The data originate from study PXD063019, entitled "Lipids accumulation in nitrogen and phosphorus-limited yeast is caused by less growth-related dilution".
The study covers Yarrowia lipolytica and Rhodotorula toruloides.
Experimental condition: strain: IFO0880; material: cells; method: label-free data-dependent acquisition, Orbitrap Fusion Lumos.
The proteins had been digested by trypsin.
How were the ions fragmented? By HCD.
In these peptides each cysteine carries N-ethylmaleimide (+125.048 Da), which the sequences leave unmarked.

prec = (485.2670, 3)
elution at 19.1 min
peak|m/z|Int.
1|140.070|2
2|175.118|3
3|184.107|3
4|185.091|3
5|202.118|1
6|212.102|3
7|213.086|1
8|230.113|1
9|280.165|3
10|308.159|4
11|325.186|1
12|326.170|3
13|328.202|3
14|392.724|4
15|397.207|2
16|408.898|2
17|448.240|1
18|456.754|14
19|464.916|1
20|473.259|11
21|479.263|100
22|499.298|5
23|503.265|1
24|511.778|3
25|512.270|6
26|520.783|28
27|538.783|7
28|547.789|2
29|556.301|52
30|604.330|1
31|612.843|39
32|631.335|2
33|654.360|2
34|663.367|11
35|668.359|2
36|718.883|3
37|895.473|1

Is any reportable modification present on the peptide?
No, there is none to report.

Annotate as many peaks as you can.
175.118 is y1, 202.118 is a2, 212.102 is b2-H2O, 213.086 is b2-NH3, 230.113 is b2, 325.186 is b3-H2O, 326.170 is b3-NH3, 328.202 is y5^2, 392.724 is y6^2, 397.207 is b4-NH3, 408.898 is y10^3, 448.240 is y7-NH3^2, 456.754 is y7^2, 479.263 is precursor-H2O^3, 499.298 is y4, 511.778 is y8-H2O^2, 512.270 is y8-NH3^2, 520.783 is y8^2, 547.789 is y9-NH3^2, 556.301 is y9^2, 604.330 is y10-NH3^2, 612.843 is y10^2, 631.335 is b11-H2O^2, 654.360 is y11-H2O^2, 663.367 is y11^2, 895.473 is y7-NH3

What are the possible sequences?
1. QTLAQQERPVQR, probability 0.99